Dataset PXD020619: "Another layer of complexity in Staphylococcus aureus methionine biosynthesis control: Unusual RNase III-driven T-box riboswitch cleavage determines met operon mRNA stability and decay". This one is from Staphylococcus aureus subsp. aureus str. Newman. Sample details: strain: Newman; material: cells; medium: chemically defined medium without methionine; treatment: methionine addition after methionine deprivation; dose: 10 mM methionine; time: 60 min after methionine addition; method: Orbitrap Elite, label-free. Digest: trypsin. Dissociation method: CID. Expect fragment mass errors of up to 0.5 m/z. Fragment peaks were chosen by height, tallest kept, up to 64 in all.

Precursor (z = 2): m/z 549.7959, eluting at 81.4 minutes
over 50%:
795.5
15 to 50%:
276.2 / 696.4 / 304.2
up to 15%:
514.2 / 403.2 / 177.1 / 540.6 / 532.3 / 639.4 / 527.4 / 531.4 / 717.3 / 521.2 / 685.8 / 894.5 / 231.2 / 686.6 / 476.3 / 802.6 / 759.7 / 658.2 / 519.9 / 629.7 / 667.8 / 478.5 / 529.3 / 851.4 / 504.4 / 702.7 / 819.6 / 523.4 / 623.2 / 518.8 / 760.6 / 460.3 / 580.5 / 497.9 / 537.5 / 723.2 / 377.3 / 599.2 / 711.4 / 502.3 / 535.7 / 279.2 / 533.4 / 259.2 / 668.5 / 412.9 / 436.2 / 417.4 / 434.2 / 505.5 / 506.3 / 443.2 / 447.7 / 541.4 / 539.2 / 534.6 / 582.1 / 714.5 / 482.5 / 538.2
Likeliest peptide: (cam)-FVVGYVETK, strong, 85%; alternatively anything else, very weak, 15%
PTMs: carbamidomethylation on the N-terminus | Mass error: +1.4 ppm | Bonds covered: 6 of 8 | From protein: Uncharacterized protein (NWMN_1635, A0A0H3KDC8) | Protein positions: 93-101 | Measured neutral mass: 1097.577 Da | Residues the ladder does not order: V6-E7, T8-K9
Explained peaks:
177.1  a1
231.2  y2-NH3
276.2  a2
304.2  b2
403.2  b3
476.3  y4
540.6  parent-H2O^2
639.4  y5
696.4  y6
795.5  y7
851.4  b7
894.5  y8